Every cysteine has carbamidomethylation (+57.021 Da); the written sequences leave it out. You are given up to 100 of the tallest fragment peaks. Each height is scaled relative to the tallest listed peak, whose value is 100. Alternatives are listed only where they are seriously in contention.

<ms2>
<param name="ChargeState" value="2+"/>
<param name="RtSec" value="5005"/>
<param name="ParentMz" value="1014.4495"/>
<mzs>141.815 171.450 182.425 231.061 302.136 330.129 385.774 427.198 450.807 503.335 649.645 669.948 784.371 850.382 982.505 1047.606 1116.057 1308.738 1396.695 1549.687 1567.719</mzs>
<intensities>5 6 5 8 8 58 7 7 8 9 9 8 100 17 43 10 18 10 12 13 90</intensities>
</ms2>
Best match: DDVMPGTYCEIDLDKEK (60%)
Observed mass: 2026.884 Da
Peak assignments: 1567.719: y(13), 784.371: y(13)^2, 231.061: b(2), 330.129: b(3), 302.136: a(3)

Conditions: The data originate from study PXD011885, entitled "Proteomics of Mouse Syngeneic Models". Organism of origin: Mus musculus. Sample conditions: strain: EMT6; tumor type: breast cancer; extract: membrane-enriched fraction. Peptides were produced with trypsin as the protease. Which instrument and fragmentation? Q Exactive and HCD.